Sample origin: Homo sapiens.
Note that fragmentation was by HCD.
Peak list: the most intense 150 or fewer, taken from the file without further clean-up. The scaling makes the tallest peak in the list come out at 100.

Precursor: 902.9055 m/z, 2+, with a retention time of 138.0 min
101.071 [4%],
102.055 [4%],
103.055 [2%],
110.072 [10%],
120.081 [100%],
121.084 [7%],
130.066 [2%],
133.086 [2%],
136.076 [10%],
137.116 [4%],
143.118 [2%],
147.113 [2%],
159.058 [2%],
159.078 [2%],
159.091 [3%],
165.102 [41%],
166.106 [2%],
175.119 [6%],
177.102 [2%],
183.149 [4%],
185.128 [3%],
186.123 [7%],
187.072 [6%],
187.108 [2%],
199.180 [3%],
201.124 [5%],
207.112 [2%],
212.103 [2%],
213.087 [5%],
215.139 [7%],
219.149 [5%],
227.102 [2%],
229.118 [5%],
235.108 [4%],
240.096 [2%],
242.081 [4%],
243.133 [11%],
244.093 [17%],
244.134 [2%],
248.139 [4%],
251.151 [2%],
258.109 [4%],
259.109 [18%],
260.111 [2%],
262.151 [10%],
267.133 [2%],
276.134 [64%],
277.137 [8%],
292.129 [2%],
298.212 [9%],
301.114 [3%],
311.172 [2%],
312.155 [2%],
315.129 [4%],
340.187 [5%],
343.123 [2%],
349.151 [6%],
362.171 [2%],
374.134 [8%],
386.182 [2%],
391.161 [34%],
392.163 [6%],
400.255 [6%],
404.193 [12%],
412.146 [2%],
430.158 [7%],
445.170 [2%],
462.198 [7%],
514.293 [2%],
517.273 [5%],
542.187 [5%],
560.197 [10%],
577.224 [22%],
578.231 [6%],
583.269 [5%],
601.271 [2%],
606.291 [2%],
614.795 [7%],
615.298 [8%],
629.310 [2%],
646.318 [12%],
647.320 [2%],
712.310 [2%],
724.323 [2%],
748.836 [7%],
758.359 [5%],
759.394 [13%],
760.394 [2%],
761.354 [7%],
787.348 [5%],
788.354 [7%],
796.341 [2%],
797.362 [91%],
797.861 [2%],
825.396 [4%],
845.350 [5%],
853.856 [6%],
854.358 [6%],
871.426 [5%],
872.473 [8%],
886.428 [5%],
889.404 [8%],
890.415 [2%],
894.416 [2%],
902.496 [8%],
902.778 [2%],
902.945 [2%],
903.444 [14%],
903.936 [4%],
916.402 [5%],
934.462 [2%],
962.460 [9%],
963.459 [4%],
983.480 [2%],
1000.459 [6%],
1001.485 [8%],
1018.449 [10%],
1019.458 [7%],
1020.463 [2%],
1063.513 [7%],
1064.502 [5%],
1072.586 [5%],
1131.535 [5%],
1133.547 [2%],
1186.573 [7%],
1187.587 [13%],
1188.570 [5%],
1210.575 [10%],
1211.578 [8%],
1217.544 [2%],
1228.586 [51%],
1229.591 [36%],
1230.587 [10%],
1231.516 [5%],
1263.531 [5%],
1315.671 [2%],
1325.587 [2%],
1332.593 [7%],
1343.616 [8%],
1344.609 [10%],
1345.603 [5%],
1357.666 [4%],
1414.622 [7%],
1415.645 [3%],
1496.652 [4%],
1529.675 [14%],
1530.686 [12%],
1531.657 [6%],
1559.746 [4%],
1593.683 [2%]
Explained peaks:
ion	m/z
imm F	120.081
b2	276.134
y10	1228.586
y10 iso1	1229.591
b3	391.161
b5	577.224
b2-NH3	259.109
internal QD	244.093
y13	1529.675
y5	646.318
y3	404.193
y13 iso1	1530.686
internal LE	243.133
b5-NH3	560.197
y11 iso1	1344.609
y10-H2O	1210.575
y8	1018.449
imm H	110.072
y10 iso2	1230.587
b3-NH3	374.134
y7	889.404
y11	1343.616
b2 iso1	277.137
y10++ iso1	615.298
y10-H2O iso1	1211.578
internal QDAD	430.158
y6	761.354
internal LE-CO	215.139
b4	462.198
y10++	614.795
y8 iso1	1019.458
imm F iso1	121.084
b5 iso1	578.231
b3 iso1	392.163
internal DA	187.072
internal DP	213.087
internal PLE	340.187
y4	517.273
y9	1131.535
y11 iso2	1345.603
internal PLEQD	583.269
b8	916.402
a2	248.139
internal EQ	258.109
internal QDA	315.129
imm E	102.055
imm Q	101.071
y3-H2O	386.182
y11-H2O	1325.587
internal PLEQDE	712.310
b4-NH3	445.170
y5 iso1	647.320
y7 iso1	890.415
internal LH	251.151
internal EQ-H2O	240.096
internal DA-CO	159.078
b2-NH3 iso1	260.111
y2	267.133
y10-NH3++	606.291
y8 iso2	1020.463
Sequences that fit:
  FQDADPLEQDELHTF | very strong, 99%
Theoretical neutral mass: 1803.7952 Da | Share of listed intensity explained: 56% | Cleavages seen: 12 of 14 | Observed mass: 1803.796 Da | Order not shown by the fragments: F1-Q2, T14-F15